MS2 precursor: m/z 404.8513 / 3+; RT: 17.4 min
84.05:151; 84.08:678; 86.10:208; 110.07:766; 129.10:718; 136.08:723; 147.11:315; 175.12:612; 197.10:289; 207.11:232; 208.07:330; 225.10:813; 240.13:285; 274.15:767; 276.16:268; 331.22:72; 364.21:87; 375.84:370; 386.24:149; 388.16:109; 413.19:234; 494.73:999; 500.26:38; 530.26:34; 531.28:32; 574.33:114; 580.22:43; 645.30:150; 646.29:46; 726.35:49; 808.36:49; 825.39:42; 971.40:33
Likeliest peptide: SHYYDSERR (99%)
Mods: none
Molecular formula: C51H73N17O18
Bonds covered: 6 of 8
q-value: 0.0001
Taxon: Mus musculus
Order not shown by the fragments: Y4-D5, S6-E7
Fragment matches:
* 84.05 = Imm-E-H2O
* 110.07 = Imm-H
* 136.08 = Imm-Y
* 175.12 = y1
* 197.10 = a2
* 225.10 = b2
* 274.15 = y4++
* 331.22 = y2
* 375.84 = y8+++
* 388.16 = b3
* 413.19 = y6++
* 494.73 = y7++
* 530.26 = y4-NH3
* 645.30 = y5-NH3
* 808.36 = y6-NH3
* 825.39 = y6

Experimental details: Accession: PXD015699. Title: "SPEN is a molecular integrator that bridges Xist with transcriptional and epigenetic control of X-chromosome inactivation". Sample organism: Mus musculus. Sample conditions: material: nuclear extract; extract: GFP-trap immunoprecipitate. Digest: trypsin. For these measurements the instrument was Q Exactive HF-X and fragmentation was done by HCD.